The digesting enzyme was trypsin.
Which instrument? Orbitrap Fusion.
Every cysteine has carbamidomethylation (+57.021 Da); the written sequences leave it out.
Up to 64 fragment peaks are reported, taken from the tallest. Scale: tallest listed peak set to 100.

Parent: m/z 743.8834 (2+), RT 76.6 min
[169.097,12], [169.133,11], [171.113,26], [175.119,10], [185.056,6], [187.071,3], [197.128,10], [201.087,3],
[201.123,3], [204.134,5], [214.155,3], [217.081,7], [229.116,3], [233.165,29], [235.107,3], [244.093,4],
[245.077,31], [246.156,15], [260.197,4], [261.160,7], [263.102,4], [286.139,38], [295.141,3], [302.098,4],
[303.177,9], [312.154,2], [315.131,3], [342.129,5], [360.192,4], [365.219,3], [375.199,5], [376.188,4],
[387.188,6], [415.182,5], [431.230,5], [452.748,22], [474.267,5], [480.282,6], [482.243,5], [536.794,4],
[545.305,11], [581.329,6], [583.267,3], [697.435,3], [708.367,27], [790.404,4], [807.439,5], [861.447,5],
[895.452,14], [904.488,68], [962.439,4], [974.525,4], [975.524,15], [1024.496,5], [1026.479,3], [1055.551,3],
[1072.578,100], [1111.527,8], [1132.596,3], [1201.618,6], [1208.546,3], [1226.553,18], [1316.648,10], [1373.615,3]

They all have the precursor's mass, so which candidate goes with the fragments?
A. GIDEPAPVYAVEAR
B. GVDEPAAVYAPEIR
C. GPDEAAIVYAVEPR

The answer is A, GIDEPAPVYAVEAR. Matched b and y ions per candidate: 18 for A, 1 for B and 1 for C.

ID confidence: very high, 99%
Annotation: 169.097 int. PA, 169.133 int. PV-28, 171.113 b2, 175.119 y1, 197.128 int. PV, 201.087 int. EA, 217.081 int. DE-28, 235.107 int. YA, 245.077 int. DE, 246.156 y2, 286.139 b3, 342.129 int. DEP, 360.192 int. PVY, 365.219 int. PAPV, 375.199 y3, 387.188 a4, 415.182 b4, 431.230 int. APVY, 452.748 y8^2, 474.267 y4, 536.794 y10^2, 545.305 y5, 583.267 b6, 708.367 y6, 790.404 y7-17, 807.439 y7, 904.488 y8, 975.524 y9, 1055.551 y10-17, 1072.578 y10, 1201.618 y11, 1316.648 y12
Looks chimeric with: LFDSEGEQTGYLK (2+), giving 260.197 y2, 261.160 b2, 376.188 b3, 480.282 y4, 581.329 y5, 895.452 y8, 1024.496 y9, 1111.527 y10, 1226.553 y11, 1373.615 y12